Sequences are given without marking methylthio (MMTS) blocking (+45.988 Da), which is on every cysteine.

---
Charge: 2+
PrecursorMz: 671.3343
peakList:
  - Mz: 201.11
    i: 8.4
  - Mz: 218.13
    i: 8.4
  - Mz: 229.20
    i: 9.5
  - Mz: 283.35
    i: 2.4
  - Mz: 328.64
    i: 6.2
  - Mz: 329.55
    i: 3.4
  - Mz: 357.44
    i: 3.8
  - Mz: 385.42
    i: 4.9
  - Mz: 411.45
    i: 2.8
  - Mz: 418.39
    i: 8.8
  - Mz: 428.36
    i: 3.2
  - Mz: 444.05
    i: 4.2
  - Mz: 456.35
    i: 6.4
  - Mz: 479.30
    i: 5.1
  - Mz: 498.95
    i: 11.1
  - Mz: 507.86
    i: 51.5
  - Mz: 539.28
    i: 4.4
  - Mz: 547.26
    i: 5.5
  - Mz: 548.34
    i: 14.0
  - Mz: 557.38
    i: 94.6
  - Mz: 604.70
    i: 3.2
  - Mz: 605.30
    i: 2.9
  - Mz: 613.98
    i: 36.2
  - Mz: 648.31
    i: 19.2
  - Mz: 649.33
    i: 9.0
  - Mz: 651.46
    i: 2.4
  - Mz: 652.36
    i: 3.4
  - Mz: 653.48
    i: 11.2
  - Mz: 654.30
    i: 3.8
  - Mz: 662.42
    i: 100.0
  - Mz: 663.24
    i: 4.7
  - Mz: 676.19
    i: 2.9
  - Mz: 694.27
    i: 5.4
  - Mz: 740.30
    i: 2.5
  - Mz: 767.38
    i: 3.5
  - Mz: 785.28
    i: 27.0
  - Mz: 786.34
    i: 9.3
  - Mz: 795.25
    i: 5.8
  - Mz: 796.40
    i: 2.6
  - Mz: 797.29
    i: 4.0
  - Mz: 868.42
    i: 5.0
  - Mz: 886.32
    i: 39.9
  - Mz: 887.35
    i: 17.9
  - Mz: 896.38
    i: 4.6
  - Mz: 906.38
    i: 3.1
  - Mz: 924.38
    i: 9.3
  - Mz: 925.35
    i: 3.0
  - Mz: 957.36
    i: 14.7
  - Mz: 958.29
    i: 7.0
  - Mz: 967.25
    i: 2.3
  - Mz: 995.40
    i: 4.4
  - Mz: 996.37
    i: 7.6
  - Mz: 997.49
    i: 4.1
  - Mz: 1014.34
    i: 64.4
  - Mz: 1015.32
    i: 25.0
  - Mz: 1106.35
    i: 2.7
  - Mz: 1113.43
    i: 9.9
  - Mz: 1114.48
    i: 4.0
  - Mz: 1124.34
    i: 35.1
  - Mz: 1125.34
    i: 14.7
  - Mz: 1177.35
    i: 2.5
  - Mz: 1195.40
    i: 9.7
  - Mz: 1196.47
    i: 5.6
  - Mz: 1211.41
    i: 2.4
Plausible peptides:
  DLVGATHTEAEAK - 0.99
Modifications: none
Chemical formula: C56H92N16O22
Precursor mass error: -2.4 ppm
Matched intensity: 89%
Bond coverage: 12 of 12
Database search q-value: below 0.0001
Observed mass: 1340.654 Da
Peak identities: a2 or y2-NH3 = 201.11 | y2 = 218.13 | b2 = 229.20 | y4 = 418.39 | b5 = 456.35 | y9^2 = 479.30 | y10^2 = 507.86 | b6-H2O = 539.28 | y5 = 547.26 | y11-H2O^2 = 548.34 | y11^2 or b6 = 557.38 | y12^2 = 613.98 | y6 = 648.31 | y6 13C = 649.33 | parent-H2O^2 = 662.42 | b7-H2O = 676.19 | b7 = 694.27 | y7 = 785.28 | y7 13C = 786.34 | b8 = 795.25 | b8 13C = 796.40 | y8-H2O = 868.42 | y8 = 886.32 | y8 13C = 887.35 | a9 = 896.38 | b9-H2O = 906.38 | b9 = 924.38 | b9 13C = 925.35 | y9 = 957.36 | y9 13C = 958.29 | b10 = 995.40 | y10-H2O = 996.37 | y10 = 1014.34 | y10 13C = 1015.32 | b11-H2O = 1106.35 | y11 = 1113.43 | y11 13C = 1114.48 | b11 = 1124.34 | b11 13C = 1125.34 | b12-H2O = 1177.35 | b12 = 1195.40 | b12 13C = 1196.47

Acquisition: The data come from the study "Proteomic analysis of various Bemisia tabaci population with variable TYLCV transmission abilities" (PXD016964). The sample was obtained from Bemisia tabaci. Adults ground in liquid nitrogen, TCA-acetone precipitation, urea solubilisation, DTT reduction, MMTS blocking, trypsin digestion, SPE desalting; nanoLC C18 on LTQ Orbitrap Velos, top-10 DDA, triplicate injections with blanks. Recorded for this sample: material: whole adult insects; medium: cotton seedlings. Protease for the digest: trypsin. Instrument for these spectra: LTQ Orbitrap Velos. MS2 resolution: low (0.5 m/z tolerance).